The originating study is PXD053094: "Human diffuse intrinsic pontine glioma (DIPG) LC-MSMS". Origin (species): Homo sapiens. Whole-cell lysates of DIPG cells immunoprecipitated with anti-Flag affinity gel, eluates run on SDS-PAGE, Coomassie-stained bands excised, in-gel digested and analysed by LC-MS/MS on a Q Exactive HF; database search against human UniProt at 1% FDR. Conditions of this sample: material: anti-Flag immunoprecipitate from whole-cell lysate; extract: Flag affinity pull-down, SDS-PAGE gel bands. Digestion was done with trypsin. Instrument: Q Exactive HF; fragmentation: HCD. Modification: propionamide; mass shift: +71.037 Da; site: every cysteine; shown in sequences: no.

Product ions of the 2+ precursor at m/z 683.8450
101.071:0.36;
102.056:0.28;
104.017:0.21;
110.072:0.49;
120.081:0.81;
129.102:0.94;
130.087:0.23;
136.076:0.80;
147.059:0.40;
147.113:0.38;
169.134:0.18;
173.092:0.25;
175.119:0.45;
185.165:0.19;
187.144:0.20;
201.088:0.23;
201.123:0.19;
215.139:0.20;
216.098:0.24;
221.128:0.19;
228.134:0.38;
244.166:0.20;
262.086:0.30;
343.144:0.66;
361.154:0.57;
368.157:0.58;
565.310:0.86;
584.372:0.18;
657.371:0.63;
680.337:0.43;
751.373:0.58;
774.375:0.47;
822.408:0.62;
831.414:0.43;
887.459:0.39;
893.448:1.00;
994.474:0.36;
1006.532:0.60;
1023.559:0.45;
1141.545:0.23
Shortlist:
#1 CSVLAAAN(+0.98)SVFGR (99%)
Modified residues: deamidation on N8
Elemental formula: C58H95N17O19S
Precursor mass error: +3.2 ppm
Intensity explained: 42%
Cleavages seen: 8 of 12
From protein: DNA replication licensing factor MCM5 (MCM5, P33992)
Position in protein: 482-494
Precursor neutral mass: 1365.675 Da
Order not shown by the fragments: C1-S2, S9-G12
Fragment ions:
101.071:0.36 unknown;
102.056:0.28 unknown;
104.017:0.21 unknown;
110.072:0.49 unknown;
120.081:0.81 imm. F;
129.102:0.94 unknown;
130.087:0.23 unknown;
136.076:0.80 unknown;
147.059:0.40 a1+;
147.113:0.38 unknown;
169.134:0.18 unknown;
173.092:0.25 unknown;
175.119:0.45 y1+;
185.165:0.19 unknown;
187.144:0.20 unknown;
201.088:0.23 unknown;
201.123:0.19 unknown;
215.139:0.20 unknown;
216.098:0.24 unknown;
221.128:0.19 unknown;
228.134:0.38 unknown;
244.166:0.20 unknown;
262.086:0.30 b2+;
343.144:0.66 b3-H2O+;
361.154:0.57 b3+;
368.157:0.58 unknown;
565.310:0.86 y5+;
584.372:0.18 unknown;
657.371:0.63 unknown;
680.337:0.43 y6+;
751.373:0.58 y7+;
774.375:0.47 unknown;
822.408:0.62 y8+;
831.414:0.43 unknown;
887.459:0.39 unknown;
893.448:1.00 y9+;
994.474:0.36 unknown;
1006.532:0.60 y10+;
1023.559:0.45 unknown;
1141.545:0.23 unknown